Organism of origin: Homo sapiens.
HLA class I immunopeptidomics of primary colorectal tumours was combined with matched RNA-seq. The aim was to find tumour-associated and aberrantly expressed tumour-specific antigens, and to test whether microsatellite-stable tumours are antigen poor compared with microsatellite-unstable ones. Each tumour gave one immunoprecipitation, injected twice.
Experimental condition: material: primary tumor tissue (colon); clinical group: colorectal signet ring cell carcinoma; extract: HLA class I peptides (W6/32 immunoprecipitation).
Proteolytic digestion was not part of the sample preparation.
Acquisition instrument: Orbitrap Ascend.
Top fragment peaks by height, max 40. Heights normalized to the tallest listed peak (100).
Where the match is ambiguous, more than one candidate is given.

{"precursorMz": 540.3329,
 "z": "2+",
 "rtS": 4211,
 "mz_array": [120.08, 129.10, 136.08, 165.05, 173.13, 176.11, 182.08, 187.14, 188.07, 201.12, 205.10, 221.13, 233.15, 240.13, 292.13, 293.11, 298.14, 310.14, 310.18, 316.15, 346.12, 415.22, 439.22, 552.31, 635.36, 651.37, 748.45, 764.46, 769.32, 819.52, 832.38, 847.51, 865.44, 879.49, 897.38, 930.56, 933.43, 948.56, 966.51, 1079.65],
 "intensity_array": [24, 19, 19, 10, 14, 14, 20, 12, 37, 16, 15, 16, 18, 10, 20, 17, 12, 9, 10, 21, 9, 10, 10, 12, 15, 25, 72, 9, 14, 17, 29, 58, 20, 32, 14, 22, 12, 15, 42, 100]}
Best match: EIRHVLVTL (confident, 98%)
Elemental formula: C49H86N14O13
Intensity explained: 37%
Source protein: Myosin light polypeptide 6 (MYL6, P60660)
Order not shown by the fragments: E1-V5
Fragment matches: 233.15 y2, 635.36 b5, 748.45 b6, 819.52 y7-H2O, 847.51 b7, 930.56 b8-H2O, 948.56 b8, 1079.65 precursor